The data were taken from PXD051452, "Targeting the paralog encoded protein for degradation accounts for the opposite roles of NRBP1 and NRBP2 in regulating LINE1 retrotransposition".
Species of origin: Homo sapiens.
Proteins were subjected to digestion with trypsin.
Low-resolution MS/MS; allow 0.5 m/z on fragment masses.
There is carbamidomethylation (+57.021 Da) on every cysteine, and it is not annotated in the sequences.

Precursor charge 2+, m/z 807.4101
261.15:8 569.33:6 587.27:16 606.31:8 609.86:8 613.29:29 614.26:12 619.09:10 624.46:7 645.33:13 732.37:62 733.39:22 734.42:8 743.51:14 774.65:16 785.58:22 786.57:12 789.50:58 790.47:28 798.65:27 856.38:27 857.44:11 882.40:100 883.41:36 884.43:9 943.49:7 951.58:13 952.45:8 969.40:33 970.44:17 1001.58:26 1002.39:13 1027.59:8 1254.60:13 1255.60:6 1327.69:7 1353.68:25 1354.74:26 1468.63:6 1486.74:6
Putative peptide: unassigned
Neutral mass: 1612.806 Da